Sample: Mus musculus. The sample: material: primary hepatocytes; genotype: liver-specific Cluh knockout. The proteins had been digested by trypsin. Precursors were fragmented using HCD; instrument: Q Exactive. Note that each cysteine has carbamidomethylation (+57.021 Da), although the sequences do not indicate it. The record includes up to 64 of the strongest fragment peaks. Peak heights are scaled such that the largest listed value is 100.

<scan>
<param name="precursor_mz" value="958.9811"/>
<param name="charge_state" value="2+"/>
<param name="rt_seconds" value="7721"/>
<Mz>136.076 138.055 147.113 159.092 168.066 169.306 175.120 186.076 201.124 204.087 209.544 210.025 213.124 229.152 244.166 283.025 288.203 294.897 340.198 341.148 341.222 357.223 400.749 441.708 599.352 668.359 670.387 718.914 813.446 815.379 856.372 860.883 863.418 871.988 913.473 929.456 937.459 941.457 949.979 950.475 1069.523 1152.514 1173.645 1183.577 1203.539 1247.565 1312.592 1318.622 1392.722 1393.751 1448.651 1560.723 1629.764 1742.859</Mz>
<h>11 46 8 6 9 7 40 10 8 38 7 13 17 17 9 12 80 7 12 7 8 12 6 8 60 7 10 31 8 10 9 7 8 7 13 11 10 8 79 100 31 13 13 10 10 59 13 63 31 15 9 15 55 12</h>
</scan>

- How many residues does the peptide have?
  15 residues in total.

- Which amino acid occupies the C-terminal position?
  Arginine, i.e. R.

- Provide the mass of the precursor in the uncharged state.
  1915.948 Da, i.e. (m/z − 1.00728) × 2.

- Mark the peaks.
  y1: 175.120
y2: 288.203
y9: 1247.565
y10: 1318.622
y12: 1560.723
b2: 201.124
b3: 357.223
b5: 599.352
b6: 670.387
b10: 1183.577
b13: 1629.764
b13++: 815.379
b14: 1742.859
b3-NH3: 340.198
b14-NH3++: 863.418
parent-H2O++: 949.979
parent-NH3++: 950.475
imm. W: 159.092

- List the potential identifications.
  LSRLEAPCQQWMELR, secure, 99%

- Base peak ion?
  The ion at m/z 950.475 is parent-NH3++, corresponding to the whole peptide after loss of ammonia.

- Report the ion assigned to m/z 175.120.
  The annotation at m/z 175.120 is y1, which stands for the last residue (R), charge 1+.

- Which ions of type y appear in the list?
  y1, y2, y9, y10 and y12.